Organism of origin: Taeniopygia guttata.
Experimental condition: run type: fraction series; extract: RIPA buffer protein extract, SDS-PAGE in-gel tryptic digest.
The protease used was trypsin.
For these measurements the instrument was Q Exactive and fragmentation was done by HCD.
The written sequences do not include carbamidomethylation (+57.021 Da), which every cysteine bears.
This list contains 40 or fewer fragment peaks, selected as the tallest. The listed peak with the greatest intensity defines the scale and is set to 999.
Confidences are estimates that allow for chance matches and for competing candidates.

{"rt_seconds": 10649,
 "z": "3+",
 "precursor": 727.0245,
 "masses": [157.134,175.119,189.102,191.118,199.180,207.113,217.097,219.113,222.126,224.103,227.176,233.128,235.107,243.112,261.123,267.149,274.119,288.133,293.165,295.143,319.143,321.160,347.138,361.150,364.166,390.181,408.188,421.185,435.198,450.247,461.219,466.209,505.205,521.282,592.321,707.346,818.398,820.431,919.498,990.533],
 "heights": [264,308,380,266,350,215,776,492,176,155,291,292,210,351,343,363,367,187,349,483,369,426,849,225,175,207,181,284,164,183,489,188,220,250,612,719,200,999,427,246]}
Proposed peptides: {"FAVADGSAVGPGCAVLDAAFQR": "90%"}
Modified residues: only the fixed ones | Molecular formula: C95H147N27O30S | Error: -0.5 ppm | Backbone bonds with an ion: 10 of 21 | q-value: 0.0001 | Protein match: Beta-hexosaminidase (HEXA, H0Z1F8) | Location: 130-151 | Protein's organism: Taeniopygia guttata | Observed mass: 2178.052 Da | Order taken from the database: F1-A2, V3-V9, G10-C13, F20-Q21
Peak identities: 175.119: y1 | 191.118: a2 | 219.113: b2 | 450.247: y3 | 521.282: y4 | 592.321: y5 | 707.346: y6 | 818.398: b9 | 820.431: y7 | 919.498: y8 | 990.533: y9